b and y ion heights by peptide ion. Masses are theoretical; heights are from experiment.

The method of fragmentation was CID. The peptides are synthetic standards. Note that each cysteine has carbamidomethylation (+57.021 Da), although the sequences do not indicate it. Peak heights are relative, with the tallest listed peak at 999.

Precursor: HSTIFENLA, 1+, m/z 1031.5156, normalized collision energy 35
439.2299	50	b4
586.2984	70	b5
593.2930	20	y5
706.3770	10	y6
715.3409	190	b6
807.4247	20	y7
829.3839	270	b7
894.4567	20	y8
942.4680	999	b8

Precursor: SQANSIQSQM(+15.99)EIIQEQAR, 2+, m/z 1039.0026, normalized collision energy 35
374.2146	90	y3
401.1779	30	b4
488.2100	30	b5
503.2572	290	y4
567.2846	20	y9(2+)
601.2940	100	b6
631.3158	999	y5
729.3526	100	b7
738.8592	20	y12(2+)
744.3999	799	y6
795.4012	30	y13(2+)
816.3846	30	b8
838.9172	60	y14(2+)
857.4839	200	y7
895.9387	130	y15(2+)
931.4573	300	y16(2+)
944.4432	50	b9
986.5266	250	y8
995.4866	30	y17(2+)
1091.4786	70	b10
1133.5619	330	y9
1220.5212	80	b11
1261.6205	180	y10
1333.6052	340	b12
1348.6526	959	y11
1446.6893	460	b13
1476.7111	729	y12
1574.7479	200	b14
1589.7952	140	y13
1676.8273	140	y14
1703.7905	110	b15
1790.8701	20	y15
1831.8491	90	b16
1861.9072	20	y16
1902.8862	60	b17

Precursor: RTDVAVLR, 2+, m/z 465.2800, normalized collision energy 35
175.1190	370	y1
258.1561	48	b2
272.1479	32	b5(2+)
288.2030	48	y2
373.1830	854	b3
387.2714	32	y3
458.3085	113	y4
472.2514	32	b4
543.2885	177	b5
557.3770	999	y5
642.3569	500	b6
672.4039	161	y6
755.4410	451	b7
773.4516	258	y7

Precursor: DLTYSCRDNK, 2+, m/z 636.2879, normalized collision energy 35
229.1183	90	b2
261.1557	430	y2
330.1660	120	b3
376.1827	20	y3
390.1769	20	y6(2+)
448.7002	10	b7(2+)
471.7085	230	y7(2+)
493.2293	20	b4
506.2137	30	b8(2+)
522.2324	709	y8(2+)
532.2838	60	y4
563.2351	40	b9(2+)
578.7744	869	y9(2+)
580.2613	60	b5
692.3145	150	y5
779.3464	559	y6
896.3931	120	b7
942.4098	320	y7
1011.4200	999	b8
1043.4575	180	y8
1125.4629	130	b9

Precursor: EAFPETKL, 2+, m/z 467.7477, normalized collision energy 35
201.0870	70	b2
260.1969	200	y2
294.1736	799	y5(2+)
348.1554	100	b3
361.2445	150	y3
367.7078	210	y6(2+)
402.2003	30	b7(2+)
403.2263	20	y7(2+)
445.2082	100	b4
490.2871	90	y4
574.2507	40	b5
587.3399	999	y5
675.2985	30	b6
734.4083	130	y6
803.3934	70	b7
805.4454	60	y7

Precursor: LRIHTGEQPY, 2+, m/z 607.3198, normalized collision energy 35
182.0812	30	y1
270.1924	30	b2
279.1339	669	y2
383.2765	20	b3
404.2272	20	b7(2+)
407.1925	20	y3
416.1852	40	y7(2+)
468.2565	360	b8(2+)
516.7829	240	b9(2+)
520.3354	260	b4
593.2566	30	y5
621.3831	50	b5
678.4045	30	b6
694.3043	90	y6
807.4471	210	b7
831.3632	30	y7
935.5057	999	b8
944.4472	40	y8

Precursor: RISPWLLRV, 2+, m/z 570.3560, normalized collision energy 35
511.8165	999	b8(2+)
640.3566	125	b5
753.4406	375	b6
783.4875	125	y6
866.5247	312	b7
870.5196	187	y7
983.6036	187	y8

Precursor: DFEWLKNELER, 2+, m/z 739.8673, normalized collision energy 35
263.1026	90	b2
304.1616	30	y2
392.1452	160	b3
394.7167	30	y6(2+)
417.2456	100	y3
451.2587	20	y7(2+)
544.2984	430	y8(2+)
546.2882	100	y4
578.2245	150	b4
608.8196	220	y9(2+)
660.3311	629	y5
682.3539	999	y10(2+)
691.3086	120	b5
788.4261	809	y6
901.5101	609	y7
933.4465	20	b7
1062.4891	50	b8
1087.5895	250	y8
1175.5731	10	b9
1216.6321	60	y9
1304.6157	30	b10

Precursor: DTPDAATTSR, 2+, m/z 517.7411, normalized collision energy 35
217.0819	30	b2
262.1510	10	y2
363.1987	20	y3
409.7038	999	y8(2+)
460.2276	20	y9(2+)
464.2463	70	y4
500.1987	130	b5
535.2834	60	y5
571.2358	20	b6
606.3206	20	y6
672.2835	30	b7
773.3312	20	b8
818.4003	150	y8

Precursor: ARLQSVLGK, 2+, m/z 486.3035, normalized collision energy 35
147.1128	70	y1
204.1343	420	y2
228.1455	40	b2
317.2183	340	y3
328.1979	10	b6(2+)
341.2296	20	b3
416.2867	40	y4
450.7849	20	y8(2+)
469.2881	150	b4
503.3188	80	y5
556.3202	90	b5
631.3774	30	y6
655.3886	609	b6
744.4614	110	y7
768.4727	999	b7
825.4941	410	b8